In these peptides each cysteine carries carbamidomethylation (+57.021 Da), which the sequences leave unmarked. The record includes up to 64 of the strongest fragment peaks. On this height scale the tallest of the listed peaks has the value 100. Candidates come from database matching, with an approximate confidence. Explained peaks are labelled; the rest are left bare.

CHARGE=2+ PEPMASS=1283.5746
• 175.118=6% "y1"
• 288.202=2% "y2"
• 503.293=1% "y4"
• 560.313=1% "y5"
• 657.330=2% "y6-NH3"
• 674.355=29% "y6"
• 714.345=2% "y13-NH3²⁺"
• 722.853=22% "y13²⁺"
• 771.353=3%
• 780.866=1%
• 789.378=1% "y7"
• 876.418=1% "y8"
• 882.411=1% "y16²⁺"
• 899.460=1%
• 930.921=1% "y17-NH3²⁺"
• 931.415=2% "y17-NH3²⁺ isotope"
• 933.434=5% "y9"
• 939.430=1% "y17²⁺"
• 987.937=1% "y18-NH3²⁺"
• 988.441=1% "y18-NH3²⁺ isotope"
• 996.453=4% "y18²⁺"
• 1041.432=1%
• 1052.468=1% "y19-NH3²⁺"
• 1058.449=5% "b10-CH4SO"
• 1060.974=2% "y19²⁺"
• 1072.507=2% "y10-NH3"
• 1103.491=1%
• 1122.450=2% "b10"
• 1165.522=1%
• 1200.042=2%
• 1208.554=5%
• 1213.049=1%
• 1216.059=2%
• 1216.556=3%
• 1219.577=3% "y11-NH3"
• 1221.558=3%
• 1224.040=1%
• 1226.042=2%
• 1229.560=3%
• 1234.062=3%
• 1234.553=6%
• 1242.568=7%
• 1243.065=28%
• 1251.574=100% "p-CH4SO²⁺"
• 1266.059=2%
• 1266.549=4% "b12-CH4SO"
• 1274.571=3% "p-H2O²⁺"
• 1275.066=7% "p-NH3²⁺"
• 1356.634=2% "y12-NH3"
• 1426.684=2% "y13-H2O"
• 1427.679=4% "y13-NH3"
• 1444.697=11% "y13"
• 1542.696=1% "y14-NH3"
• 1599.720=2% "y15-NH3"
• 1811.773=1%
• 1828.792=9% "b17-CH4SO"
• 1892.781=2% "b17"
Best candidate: IGQM[Oxidation]ENNFGDAHFRGSDNGNTIR
Est. probability: 0.99
Modified residues: oxidation on M4
Molecular formula: C105H160N36O38S
Monoisotopic mass: 2565.1415 Da
Mass error: -2.7 ppm
Matched intensity: 76%
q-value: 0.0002
From protein: Porin (Fjoh_1779, A5FJ03)
Protein positions: 168-190
Order taken from the database: I1-M4, F8-D10, A11-R14, N20-T21

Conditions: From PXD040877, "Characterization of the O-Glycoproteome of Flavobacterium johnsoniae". Species sampled: Flavobacterium johnsoniae UW101. The sample: strain: UW101; extract: SDS-PAGE gel bands, trypsin digest. The digestion used trypsin. Acquisition was done on Orbitrap Fusion Lumos.